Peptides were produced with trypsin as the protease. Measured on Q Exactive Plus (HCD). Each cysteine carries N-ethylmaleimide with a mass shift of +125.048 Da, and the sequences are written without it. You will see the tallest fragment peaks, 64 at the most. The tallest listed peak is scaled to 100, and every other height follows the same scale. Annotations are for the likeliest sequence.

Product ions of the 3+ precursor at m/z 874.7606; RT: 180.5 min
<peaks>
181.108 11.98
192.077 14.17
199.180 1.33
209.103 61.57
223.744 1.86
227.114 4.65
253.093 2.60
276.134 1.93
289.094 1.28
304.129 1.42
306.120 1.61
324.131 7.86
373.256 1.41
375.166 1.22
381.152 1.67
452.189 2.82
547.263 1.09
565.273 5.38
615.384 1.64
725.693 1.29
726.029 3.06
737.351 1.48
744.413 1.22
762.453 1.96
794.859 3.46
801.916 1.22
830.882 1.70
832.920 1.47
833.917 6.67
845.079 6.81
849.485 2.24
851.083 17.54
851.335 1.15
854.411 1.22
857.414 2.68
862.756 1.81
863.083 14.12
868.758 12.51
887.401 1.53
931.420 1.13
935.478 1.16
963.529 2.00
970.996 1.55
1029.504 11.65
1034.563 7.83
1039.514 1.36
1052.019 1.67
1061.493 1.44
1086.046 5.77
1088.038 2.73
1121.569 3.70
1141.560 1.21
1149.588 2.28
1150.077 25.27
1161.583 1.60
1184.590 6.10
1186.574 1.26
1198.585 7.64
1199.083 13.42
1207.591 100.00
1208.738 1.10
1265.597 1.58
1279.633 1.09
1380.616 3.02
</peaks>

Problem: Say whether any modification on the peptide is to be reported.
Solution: Yes, namely deamidation on N3.

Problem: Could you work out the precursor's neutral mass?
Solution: Computed: 2621.260 Da. Method: (m/z − 1.00728) × 3.

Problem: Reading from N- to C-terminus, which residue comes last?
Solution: Arginine, i.e. R.

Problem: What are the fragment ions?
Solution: {"y3 +VVR": 373.26, "y5 +LE": 615.38, "y6 +F": 762.45, "y7 +S": 849.49, "y8 +N": 963.53, "y9 +A": 1034.56, "y10 +D": 1149.59, "y17++": 1029.50, "y18++ +L": 1086.05, "y19++ +A": 1121.57, "y20++ +G": 1150.08, "y21++ +N[Deamidated]": 1207.59, "y22+++ +H": 851.08, "b2 +AH": 209.10, "b3 +N[Deamidated]": 324.13, "b4 +G": 381.15, "b5 +A": 452.19, "b6 +L": 565.27, "b13++": 737.35, "b14++ +D": 794.86, "b16++ +AN": 887.40, "y20-NH3++": 1141.56, "y21-NH3++": 1199.08, "b3-H2O": 306.12, "b6-H2O": 547.26, "b11-NH3": 1198.59, "a2": 181.11, "precursor-H2O+++": 868.76, "int(HN[Deamidated])": 253.09}

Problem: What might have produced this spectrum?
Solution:
#1 AHN[Deamidated]GALPRPWNEEDANSFLEVVR: 0.99